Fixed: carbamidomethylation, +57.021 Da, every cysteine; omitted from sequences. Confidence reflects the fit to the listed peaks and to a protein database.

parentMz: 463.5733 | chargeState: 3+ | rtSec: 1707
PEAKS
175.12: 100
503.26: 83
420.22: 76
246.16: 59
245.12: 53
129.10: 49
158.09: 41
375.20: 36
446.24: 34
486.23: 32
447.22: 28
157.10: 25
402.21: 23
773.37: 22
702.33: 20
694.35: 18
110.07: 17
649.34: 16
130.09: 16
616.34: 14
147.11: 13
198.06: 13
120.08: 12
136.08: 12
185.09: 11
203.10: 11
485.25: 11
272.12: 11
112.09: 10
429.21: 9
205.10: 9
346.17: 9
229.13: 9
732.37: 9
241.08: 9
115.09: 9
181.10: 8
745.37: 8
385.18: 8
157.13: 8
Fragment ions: y1 +R 175.12; y2 +A 246.16; y3 +E 375.20; y4 +Q 503.26; y5 +L 616.34; b6 702.33; b7 +A 773.37; y1-NH3 158.09; y2-NH3 229.13; y4-H2O 485.25; y4-NH3 486.23; a7 745.37; imm(R-NH3) 112.09
Call: KLEESDALQEAR
P(correct): 99%
Next best: nothing close
PTMs: none; Theoretical neutral mass: 1387.6943 Da; Mass error: +2.7 ppm; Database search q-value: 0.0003; Precursor neutral mass: 1387.698 Da; Stretches of unproven order: K1-D6

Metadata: The specimen is from Mus musculus. Conditions of this sample: strain: C57BL/6J; material: isolated lung alveolar type 2 cells; genotype: Sftpc I73T knock-in with Emc3 deletion in AT2 cells (I73T/CreERT;Emc3 flox/flox). The proteins had been digested by trypsin. The spectra come from Q Exactive HF, and fragmentation was by HCD.